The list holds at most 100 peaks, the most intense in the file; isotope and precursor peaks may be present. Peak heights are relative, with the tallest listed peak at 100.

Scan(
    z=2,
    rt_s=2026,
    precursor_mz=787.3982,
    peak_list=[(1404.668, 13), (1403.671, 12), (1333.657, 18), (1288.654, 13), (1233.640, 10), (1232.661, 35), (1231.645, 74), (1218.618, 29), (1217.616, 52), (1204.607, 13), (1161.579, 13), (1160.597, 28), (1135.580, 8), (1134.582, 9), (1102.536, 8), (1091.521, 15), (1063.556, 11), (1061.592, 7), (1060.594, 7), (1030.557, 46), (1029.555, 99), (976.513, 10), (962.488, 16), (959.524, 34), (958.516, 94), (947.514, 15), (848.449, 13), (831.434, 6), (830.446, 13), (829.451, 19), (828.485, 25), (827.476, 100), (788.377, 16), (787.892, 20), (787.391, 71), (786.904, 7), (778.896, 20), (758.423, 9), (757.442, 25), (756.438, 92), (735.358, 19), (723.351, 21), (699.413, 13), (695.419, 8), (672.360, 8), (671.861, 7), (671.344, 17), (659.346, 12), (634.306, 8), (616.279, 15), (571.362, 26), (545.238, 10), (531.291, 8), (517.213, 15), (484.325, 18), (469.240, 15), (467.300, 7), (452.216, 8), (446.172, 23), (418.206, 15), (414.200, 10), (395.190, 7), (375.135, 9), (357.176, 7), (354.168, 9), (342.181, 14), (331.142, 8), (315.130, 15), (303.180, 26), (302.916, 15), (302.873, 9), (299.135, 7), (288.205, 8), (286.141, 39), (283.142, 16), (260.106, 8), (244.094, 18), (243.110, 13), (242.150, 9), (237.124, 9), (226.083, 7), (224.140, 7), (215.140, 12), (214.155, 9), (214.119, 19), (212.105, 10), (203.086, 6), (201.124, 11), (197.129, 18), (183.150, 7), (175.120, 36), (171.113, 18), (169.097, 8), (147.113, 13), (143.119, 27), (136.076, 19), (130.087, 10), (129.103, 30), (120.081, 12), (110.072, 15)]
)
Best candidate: AVDAGMAMAGQSPVLR 99%
PTMs: none
Molecular formula: C65H112N20O21S2
Mass error: +4.2 ppm
From protein: Polypyrimidine tract-binding protein 1 (PTBP1, P26599)
Organism: Homo sapiens
Termini: one end was not made by the enzyme
Order taken from the database: A1-V2, P13-V14
Assigned peaks: y1 175.120, y2 288.205, y4 484.325, y5 571.362, y6 699.413, y7 756.438, y8 827.476, y9 958.516, y10 1029.555, y11 1160.597, y12 1217.616, y13 1288.654, y14 1403.671, b2 171.113, b3 286.141, b4 357.176, b5 414.200, b6 545.238, b7 616.279, y4-NH3 467.300, a2 143.119, int PV 197.129, int MA 203.086, int DAG 244.094, int AGM 260.106, int AGMA 331.142, int DAGM 375.135, y7 13C 757.442, y8 13C 828.485, y9 13C 959.524, y10 13C 1030.557, y12 13C 1218.618, y14 13C 1404.668

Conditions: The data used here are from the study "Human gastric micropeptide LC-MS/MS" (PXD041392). In terms of species, the sample is from Homo sapiens. The digest was prepared with trypsin. Which instrument and fragmentation? Orbitrap Fusion Lumos and HCD.